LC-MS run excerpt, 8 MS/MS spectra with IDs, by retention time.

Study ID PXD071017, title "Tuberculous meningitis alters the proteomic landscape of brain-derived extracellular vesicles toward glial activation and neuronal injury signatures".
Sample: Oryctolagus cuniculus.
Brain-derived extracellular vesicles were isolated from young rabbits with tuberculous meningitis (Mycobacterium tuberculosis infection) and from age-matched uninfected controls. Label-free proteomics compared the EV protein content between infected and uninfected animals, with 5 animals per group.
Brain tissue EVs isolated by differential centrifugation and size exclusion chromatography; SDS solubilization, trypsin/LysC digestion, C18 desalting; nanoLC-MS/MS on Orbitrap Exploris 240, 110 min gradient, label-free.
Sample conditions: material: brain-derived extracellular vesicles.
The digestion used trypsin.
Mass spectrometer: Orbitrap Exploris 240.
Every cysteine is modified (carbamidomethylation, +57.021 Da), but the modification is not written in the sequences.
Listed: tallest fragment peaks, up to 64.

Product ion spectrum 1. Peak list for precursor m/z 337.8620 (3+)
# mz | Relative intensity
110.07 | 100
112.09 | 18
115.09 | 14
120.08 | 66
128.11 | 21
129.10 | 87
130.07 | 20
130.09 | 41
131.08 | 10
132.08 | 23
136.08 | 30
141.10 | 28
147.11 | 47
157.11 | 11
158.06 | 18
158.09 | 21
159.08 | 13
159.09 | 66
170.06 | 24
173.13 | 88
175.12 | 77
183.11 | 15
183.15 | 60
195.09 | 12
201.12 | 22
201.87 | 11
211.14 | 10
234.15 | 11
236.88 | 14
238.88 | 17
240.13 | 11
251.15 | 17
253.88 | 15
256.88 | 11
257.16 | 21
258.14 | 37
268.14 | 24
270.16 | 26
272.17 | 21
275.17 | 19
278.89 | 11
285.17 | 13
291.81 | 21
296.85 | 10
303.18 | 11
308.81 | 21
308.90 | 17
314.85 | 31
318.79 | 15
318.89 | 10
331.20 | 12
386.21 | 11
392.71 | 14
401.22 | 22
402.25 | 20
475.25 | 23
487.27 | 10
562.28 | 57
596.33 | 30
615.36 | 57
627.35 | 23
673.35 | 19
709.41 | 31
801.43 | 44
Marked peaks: y(1) (147.11), y(2) (234.15), y(3) (331.20), y(5) (615.36), y(6) (801.43), y(6)^2 (401.22), b(2) (211.14), y(1)-H2O (129.10), y(1)-NH3 (130.09), y(6)-NH3^2 (392.71), a(2) (183.15), imm(R-NH3) (112.09), imm(W) (159.09)
Interpretation: PIWQRPSK
Certainty: 0.85
Matched intensity: 28%

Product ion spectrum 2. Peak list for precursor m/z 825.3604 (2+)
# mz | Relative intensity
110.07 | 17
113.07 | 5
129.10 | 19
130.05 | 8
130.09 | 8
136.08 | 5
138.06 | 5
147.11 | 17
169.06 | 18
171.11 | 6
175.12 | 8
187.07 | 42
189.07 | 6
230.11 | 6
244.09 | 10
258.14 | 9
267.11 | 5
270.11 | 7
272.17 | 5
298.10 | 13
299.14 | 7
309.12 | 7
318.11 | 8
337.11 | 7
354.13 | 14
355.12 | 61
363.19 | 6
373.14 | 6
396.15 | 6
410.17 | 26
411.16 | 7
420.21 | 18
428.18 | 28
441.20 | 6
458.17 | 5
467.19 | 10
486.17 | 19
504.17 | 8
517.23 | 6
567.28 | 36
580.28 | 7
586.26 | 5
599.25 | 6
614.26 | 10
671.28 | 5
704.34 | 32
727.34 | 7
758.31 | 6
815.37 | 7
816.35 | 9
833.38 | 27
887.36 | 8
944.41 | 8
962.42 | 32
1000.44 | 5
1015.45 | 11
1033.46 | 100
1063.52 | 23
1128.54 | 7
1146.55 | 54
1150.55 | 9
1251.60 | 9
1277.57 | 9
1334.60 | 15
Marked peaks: y(1) (147.11), y(3) (363.19), y(4) (420.21), y(5) (567.28), y(6) (704.34), y(7) (833.38), y(8) (962.42), y(9) (1033.46), y(9)^2 (517.23), y(10) (1146.55), y(11) (1277.57), y(12) (1334.60), b(2) (187.07), b(4) (373.14), b(5) (504.17), y(1)-H2O (129.10), y(1)-NH3 (130.09), y(2)-H2O (258.14), y(7)-H2O (815.37), y(8)-H2O (944.41), y(9)-H2O (1015.45), y(10)-H2O (1128.54), b(2)-H2O (169.06), b(3)-H2O (298.10), b(4)-H2O (355.12), b(5)-H2O (486.17), b(6)-H2O (599.25), precursor-H2O^2 (816.35), int. GM (189.07), int. GEG (244.09), int. EH (267.11), int. EGM (318.11), int. EEH (396.15), int. AEEH (467.19), imm(H) (110.07)
Interpretation: EGEGMIAEEHFGSEK
Certainty: 0.99
Matched intensity: 72%

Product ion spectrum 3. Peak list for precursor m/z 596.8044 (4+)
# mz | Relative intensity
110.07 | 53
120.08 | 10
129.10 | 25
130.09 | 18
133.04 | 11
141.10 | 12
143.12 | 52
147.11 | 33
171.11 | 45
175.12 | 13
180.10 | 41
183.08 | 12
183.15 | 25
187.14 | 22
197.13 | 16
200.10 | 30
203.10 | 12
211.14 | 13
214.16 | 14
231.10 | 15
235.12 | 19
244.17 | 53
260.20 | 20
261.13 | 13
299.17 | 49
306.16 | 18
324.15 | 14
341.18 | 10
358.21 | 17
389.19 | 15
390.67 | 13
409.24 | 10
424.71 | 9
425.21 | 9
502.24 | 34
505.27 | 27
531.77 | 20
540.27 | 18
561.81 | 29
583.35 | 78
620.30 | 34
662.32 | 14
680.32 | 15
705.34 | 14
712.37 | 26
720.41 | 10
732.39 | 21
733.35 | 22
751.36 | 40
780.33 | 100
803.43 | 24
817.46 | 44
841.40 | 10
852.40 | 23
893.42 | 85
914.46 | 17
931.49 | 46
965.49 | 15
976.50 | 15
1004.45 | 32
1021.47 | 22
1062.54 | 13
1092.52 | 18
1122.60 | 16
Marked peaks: y(1) (147.11), y(2) (260.20), y(5) (583.35), y(6) (720.41), y(7) (817.46), y(7)^2 (409.24), y(10) (1122.60), y(10)^2 (561.81), y(13)^2 (712.37), b(3) (306.16), b(6) (680.32), b(7) (751.36), b(8)^2 (424.71), b(10) (1062.54), b(10)^2 (531.77), y(1)-H2O (129.10), y(1)-NH3 (130.09), b(7)-H2O (733.35), a(2) (141.10), int. PAHPH (540.27), imm(H) (110.07), b(8)^2 13C (425.21)
Interpretation: APHWTSAPLTEAPAHPHPPELK
Certainty: 0.90
Matched intensity: 33%
Probably mixed in: VAQLCDFNPK [z=2] - b(2) (171.11), y(2) (244.17), b(3) (299.17), y(3) (358.21), y(4) (505.27), y(5) (620.30), y(6) (780.33), y(7) (893.42), y(8) (1021.47), y(9) (1092.52)

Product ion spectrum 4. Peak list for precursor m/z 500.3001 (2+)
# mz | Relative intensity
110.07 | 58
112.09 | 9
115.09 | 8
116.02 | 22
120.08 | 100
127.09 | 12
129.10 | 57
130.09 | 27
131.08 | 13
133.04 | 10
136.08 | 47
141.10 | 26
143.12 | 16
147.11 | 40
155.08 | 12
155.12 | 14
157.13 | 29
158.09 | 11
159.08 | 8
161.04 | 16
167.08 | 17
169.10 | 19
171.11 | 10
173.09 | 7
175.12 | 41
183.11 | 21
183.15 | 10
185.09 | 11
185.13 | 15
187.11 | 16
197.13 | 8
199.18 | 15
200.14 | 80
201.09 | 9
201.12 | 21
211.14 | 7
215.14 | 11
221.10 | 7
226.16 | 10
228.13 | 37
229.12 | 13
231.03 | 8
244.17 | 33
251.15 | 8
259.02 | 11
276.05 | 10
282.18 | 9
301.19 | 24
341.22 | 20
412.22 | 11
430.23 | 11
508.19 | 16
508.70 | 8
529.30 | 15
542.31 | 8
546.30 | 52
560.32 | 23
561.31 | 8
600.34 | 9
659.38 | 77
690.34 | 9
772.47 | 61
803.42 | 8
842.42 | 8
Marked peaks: y(1) (175.12), y(5) (546.30), y(6) (659.38), y(7) (772.47), b(2) (228.13), b(3) (341.22), y(1)-NH3 (158.09), a(2) (200.14), imm(R-NH3) (112.09)
Interpretation: NLLISVQGR
Certainty: 0.95
Matched intensity: 28%

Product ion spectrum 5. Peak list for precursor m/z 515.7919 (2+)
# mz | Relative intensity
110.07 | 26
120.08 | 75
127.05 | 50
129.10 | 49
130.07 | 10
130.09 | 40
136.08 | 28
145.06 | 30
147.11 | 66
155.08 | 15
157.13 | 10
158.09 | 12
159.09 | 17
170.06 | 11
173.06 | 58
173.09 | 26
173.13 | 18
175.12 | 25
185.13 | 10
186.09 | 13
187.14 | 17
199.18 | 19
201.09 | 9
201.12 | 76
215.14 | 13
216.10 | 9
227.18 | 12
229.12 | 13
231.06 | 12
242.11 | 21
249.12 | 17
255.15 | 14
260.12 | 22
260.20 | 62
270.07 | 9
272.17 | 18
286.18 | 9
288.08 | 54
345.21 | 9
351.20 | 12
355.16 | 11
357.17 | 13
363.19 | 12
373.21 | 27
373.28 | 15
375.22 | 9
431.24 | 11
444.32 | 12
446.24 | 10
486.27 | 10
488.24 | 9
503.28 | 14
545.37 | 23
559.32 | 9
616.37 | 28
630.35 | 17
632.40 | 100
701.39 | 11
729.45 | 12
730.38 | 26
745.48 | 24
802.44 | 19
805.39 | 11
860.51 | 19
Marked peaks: y(1) (147.11), y(2) (260.20), y(3) (375.22), y(4) (503.28), y(5) (616.37), y(6) (729.45), b(2) (201.09), y(1)-H2O (129.10), y(1)-NH3 (130.09), a(2) (173.09)
Interpretation: EATLIQDLK
Certainty: 0.99
Matched intensity: 21%
Probably mixed in: GDDLSTAILK [z=2] - b(2) (173.06), b(3) (288.08), y(3) (373.28), y(4) (444.32), y(5) (545.37), y(6) (632.40), y(7) (745.48), y(8) (860.51)

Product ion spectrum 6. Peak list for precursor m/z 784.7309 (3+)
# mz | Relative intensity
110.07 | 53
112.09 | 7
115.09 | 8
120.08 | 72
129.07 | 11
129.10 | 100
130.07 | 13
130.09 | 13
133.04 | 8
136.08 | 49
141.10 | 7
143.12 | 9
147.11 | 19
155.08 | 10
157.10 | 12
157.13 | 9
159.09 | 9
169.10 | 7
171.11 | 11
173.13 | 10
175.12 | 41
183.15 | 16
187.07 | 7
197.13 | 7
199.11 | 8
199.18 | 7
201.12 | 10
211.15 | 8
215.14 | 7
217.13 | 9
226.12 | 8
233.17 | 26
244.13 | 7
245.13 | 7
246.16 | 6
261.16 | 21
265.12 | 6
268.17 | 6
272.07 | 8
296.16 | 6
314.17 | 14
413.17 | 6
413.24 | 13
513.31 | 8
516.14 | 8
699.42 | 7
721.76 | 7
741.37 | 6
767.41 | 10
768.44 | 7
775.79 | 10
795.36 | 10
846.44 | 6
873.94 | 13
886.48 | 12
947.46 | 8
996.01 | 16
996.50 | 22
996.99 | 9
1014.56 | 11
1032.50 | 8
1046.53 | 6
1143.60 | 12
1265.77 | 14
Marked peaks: y(1) (175.12), y(8) (1014.56), y(9) (1143.60), y(14)^2 (873.94), y(15)^2 (947.46), y(16)^2 (996.01), y(17)^2 (1046.53), b(2) (261.16), b(17)-NH3^2 (1032.50), a(2) (233.17), imm(R-NH3) (112.09), imm(F) (120.08), y(16)^2 13C (996.50)
Interpretation: LFTPFTEMEIEKEEVEKPR
Certainty: 0.90
Matched intensity: 29%

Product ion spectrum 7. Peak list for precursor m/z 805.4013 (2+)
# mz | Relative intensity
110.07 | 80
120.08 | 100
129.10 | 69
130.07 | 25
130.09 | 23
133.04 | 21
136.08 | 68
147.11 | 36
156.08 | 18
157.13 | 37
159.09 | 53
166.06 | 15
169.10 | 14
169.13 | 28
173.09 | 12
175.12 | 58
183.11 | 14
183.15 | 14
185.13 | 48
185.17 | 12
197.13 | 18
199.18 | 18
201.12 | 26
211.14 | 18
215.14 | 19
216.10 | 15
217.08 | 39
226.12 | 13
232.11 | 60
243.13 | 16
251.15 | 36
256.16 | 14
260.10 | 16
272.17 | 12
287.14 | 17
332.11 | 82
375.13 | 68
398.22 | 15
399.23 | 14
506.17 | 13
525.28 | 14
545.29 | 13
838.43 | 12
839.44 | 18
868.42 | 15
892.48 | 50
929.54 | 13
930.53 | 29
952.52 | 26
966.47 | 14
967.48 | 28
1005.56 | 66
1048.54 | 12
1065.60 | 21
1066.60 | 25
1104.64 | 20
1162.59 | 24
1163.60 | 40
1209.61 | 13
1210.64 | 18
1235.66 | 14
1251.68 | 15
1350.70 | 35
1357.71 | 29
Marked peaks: y(1) (175.12), y(8) (892.48), y(9) (1005.56), y(10) (1104.64), y(11) (1235.66), y(12) (1350.70), b(2) (260.10), b(3) (375.13), b(4) (506.17), a(1) (133.04), a(2) (232.11)
Interpretation: CVDMVISELTSTVR
Certainty: 0.90
Matched intensity: 23%

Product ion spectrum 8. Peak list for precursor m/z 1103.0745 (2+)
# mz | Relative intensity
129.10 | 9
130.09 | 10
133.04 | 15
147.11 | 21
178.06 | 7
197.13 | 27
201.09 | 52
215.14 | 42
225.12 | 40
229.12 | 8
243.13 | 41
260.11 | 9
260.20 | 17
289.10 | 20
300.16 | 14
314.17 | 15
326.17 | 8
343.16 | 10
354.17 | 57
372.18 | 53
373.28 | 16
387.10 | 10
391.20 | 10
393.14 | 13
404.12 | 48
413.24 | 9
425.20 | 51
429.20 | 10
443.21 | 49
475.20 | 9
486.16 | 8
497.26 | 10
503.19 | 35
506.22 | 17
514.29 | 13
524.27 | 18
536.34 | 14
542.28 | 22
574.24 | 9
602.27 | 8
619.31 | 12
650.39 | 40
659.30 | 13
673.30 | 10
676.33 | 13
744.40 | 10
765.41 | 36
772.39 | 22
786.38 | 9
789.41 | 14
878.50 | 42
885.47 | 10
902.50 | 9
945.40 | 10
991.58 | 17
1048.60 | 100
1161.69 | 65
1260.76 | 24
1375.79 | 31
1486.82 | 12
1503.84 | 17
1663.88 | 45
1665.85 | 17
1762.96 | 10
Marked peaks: y(1) (147.11), y(2) (260.20), y(3) (373.28), y(4) (536.34), y(5) (650.39), y(6) (765.41), y(7) (878.50), y(8) (991.58), y(9) (1048.60), y(10) (1161.69), y(11) (1260.76), y(12) (1375.79), y(13) (1503.84), y(14) (1663.88), y(15) (1762.96), b(2) (243.13), b(3) (372.18), b(4) (443.21), b(5) (542.28), b(8) (945.40), y(1)-H2O (129.10), y(1)-NH3 (130.09), y(13)-NH3 (1486.82), b(2)-H2O (225.12), b(3)-H2O (354.17), b(4)-H2O (425.20), b(5)-H2O (524.27), a(2) (215.14), a(5) (514.29), int. EA (201.09), int. LD (229.12), int. VC (260.11), int. CQ (289.10), int. EAV (300.16), int. LEA (314.17), int. QDV (343.16), int. NYL (391.20), int. DNY (393.14), int. CQD (404.12), int. LEAV (413.24), int. VCQD (503.19), int. LDNY (506.22), imm(C(cam)) (133.04)
Interpretation: ELEAVCQDVLGLLDNYLIK
Certainty: 0.99
Matched intensity: 83%